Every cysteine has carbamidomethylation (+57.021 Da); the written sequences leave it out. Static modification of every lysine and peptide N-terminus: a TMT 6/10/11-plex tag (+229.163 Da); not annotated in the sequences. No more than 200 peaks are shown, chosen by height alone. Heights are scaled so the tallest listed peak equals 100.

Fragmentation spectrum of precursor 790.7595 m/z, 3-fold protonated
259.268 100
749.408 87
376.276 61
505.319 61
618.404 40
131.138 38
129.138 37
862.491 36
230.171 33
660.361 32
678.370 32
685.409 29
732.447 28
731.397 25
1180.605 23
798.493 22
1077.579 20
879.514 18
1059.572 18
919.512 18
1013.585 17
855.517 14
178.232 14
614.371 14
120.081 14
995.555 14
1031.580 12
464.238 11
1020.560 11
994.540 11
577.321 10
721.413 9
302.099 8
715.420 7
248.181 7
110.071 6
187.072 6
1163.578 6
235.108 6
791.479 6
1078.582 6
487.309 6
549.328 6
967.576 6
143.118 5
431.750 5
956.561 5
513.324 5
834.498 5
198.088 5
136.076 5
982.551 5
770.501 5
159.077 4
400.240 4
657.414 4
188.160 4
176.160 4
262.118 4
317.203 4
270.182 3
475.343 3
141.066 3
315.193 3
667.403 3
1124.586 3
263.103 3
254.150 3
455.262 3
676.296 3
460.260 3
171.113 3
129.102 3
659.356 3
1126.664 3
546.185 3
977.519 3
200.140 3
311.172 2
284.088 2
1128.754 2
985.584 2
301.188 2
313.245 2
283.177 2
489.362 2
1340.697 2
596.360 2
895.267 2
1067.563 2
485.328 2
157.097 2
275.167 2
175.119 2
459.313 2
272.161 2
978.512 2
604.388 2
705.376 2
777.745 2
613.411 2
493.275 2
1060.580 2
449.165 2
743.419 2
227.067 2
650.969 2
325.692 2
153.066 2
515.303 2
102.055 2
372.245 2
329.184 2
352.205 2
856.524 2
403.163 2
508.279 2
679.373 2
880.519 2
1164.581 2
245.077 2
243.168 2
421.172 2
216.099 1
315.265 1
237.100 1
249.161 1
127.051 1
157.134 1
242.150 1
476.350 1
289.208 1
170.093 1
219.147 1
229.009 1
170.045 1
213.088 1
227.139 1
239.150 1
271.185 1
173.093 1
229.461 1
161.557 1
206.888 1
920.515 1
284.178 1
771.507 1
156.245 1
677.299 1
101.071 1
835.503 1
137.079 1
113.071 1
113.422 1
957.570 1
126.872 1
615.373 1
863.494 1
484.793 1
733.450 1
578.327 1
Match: SM[Oxidation]ITALGTGIGEDFNLEK, very high
Modifications: oxidation on M2; Monoisotopic mass: 2369.2554 Da; Error: +0.5 ppm; Matched intensity: 74%; Bond coverage: 16 of 17; Source protein: DNA gyrase subunit B (gyrB, P05652); Residues: 473-490; Taxon: Bacillus subtilis; Observed mass: 2369.257 Da
Peak annotations: [(749.408, "b5"), (376.276, "y1"), (505.319, "y2"), (618.404, "y3"), (131.138, "reporter"), (129.138, "reporter"), (862.491, "b6"), (230.171, "intact tag"), (660.361, "b4-H2O"), (678.370, "b4"), (685.409, "b5-CH4SO"), (732.447, "y4"), (731.397, "b5-H2O"), (1180.605, "y8"), (798.493, "b6-CH4SO"), (1077.579, "b9"), (879.514, "y5"), (1059.572, "b9-H2O"), (919.512, "b7"), (1013.585, "b9-CH4SO"), (855.517, "b7-CH4SO"), (614.371, "b4-CH4SO"), (120.081, "Imm-F"), (464.238, "b2"), (1020.560, "b8"), (994.540, "y6"), (577.321, "b3"), (721.413, "a5"), (302.099, "int. GED"), (715.420, "y4-NH3"), (187.072, "int. GE"), (1163.578, "y8-NH3"), (235.108, "int. DF-CO"), (1078.582, "b9 13C"), (487.309, "y2-H2O"), (549.328, "a3"), (143.118, "int. LG-CO"), (431.750, "y5-NH3(2+)"), (956.561, "b8-CH4SO"), (513.324, "b3-CH4SO"), (834.498, "a6"), (198.088, "int. GTG-H2O"), (159.077, "int. GT"), (400.240, "b2-CH4SO"), (262.118, "int. FN"), (317.203, "b1"), (141.066, "int. GT-H2O"), (263.103, "int. DF"), (254.150, "int. LGT-H2O"), (171.113, "int. LG"), (1126.664, "b10-CH4SO"), (977.519, "y6-NH3"), (284.088, "int. GED-H2O"), (272.161, "int. LGT"), (1060.580, "b9-H2O 13C"), (449.165, "int. GEDF"), (227.067, "int. ED-H2O"), (102.055, "Imm-E"), (329.184, "int. LGTG"), (856.524, "b7-CH4SO 13C"), (679.373, "b4 13C"), (880.519, "y5 13C"), (1164.581, "y8-NH3 13C"), (245.077, "int. ED"), (216.099, "int. GTG"), (242.150, "int. ALG"), (289.208, "a1"), (173.093, "int. TA"), (920.515, "b7 13C"), (835.503, "a6 13C"), (957.570, "b8-CH4SO 13C"), (615.373, "b4-CH4SO 13C"), (863.494, "b6 13C"), (733.450, "y4 13C"), (578.327, "b3 13C")]

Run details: Species of origin: Bacillus subtilis PY79. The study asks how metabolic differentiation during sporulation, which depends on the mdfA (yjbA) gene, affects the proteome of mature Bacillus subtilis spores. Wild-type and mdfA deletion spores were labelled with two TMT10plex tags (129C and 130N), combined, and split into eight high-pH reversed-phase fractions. The sample: strain: PY79; material: mature spores; extract: high pH reversed-phase peptide fraction; fraction: 4. Proteolysis was carried out with trypsin. Spectra from Orbitrap Fusion.